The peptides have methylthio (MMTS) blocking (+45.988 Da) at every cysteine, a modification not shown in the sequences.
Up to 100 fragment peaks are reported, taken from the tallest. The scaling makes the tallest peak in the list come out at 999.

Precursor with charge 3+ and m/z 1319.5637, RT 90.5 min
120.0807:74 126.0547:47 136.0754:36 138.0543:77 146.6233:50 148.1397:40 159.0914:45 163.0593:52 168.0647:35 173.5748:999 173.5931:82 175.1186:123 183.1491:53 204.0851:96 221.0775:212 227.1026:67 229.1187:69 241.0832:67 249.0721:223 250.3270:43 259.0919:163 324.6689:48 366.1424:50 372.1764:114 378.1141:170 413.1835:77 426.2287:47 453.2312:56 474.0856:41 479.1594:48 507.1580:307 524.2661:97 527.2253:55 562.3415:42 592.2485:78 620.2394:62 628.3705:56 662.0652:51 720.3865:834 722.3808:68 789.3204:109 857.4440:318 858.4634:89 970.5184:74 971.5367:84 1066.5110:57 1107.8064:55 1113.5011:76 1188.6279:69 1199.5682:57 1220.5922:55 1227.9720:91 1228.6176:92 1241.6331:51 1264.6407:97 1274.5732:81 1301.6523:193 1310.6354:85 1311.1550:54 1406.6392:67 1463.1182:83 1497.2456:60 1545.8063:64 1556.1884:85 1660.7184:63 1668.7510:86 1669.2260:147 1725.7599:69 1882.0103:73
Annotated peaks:
- imm F, 120.0807
- imm Y, 136.0754
- imm W, 159.0914
- y1, 175.1186
- a2, 221.0775
- PE internal, 227.1026
- VE internal, 229.1187
- EE-H2O internal, 241.0832
- b2, 249.0721
- EE internal, 259.0919
- EEL internal, 372.1764
- b3, 378.1141
- PEW internal, 413.1835
- y3, 453.2312
- a4, 479.1594
- b4, 507.1580
- y4, 524.2661
- PEWN internal, 527.2253
- a5, 592.2485
- b5, 620.2394
- y6, 720.3865
- PEWNFD internal, 789.3204
- y7, 857.4440
- y8, 970.5184
- y10, 1264.6407
- y26²⁺, 1463.1182
- y27²⁺, 1556.1884
- y29-NH3²⁺, 1660.7184
- y14, 1668.7510
- y29²⁺, 1669.2260
- y15, 1725.7599
Top hit: CVEELPEWNFDGSSTFQSEGSN[Deamidated]SDMYLHPVAMFR
Confidence: 50%
Not ruled out: CVEELPEWN[Deamidated]FDGSSTFQSEGSNSDMYLHPVAMFR - 30%
The site of the modification is ambiguous.
Observed mass: 3955.669 Da

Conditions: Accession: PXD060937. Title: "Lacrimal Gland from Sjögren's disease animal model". Source organism: Mus musculus. The sample: material: lacrimal gland; strain: NOR/LtJ (NOD-derived); health: Sjögren's disease model (dry eye); time: 38 weeks of age; extract: urea lysate, S-Trap tryptic digest. The digest was prepared with trypsin. MS/MS on Orbitrap Fusion ETD, fragmentation by HCD.